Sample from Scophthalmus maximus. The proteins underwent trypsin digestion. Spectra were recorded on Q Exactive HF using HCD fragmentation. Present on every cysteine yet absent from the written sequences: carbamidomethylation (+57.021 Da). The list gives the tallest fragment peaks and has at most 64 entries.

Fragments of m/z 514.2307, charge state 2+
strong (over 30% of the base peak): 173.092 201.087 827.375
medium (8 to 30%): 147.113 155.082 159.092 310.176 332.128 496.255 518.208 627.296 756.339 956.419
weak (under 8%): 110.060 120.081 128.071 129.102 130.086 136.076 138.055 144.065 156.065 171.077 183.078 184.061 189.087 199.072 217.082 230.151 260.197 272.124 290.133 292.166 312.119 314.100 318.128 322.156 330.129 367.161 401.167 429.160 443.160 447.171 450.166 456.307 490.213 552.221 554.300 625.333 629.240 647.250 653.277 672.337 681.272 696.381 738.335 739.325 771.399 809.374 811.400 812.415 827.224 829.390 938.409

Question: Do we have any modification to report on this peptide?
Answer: None to report.

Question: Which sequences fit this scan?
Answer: AEAEMWYK - confident

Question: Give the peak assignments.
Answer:
147.113,y1
310.176,y2
496.255,y3
627.296,y4
756.339,y5
827.375,y6
956.419,y7
201.087,b2
272.124,b3
401.167,b4
129.102,y1-H2O
130.086,y1-NH3
292.166,y2-H2O
738.335,y5-H2O
938.409,y7-H2O
183.078,b2-H2O
173.092,a2
290.133,internal MW-CO
312.119,internal EAE-H2O
318.128,internal MW
330.129,internal EAE
332.128,internal AEM
429.160,internal EMW-H2O
447.171,internal EMW
518.208,internal AEMW
136.076,immonium Y
159.092,immonium W

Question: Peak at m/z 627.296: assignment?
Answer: That's y4 at m/z 627.296, in other words the last 4 residues (MWYK), charge 1+.

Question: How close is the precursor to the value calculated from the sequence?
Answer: The theoretical value, m/z 514.2313, yields a relative error of -1.2 ppm.

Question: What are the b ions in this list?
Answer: b2, b3 and b4.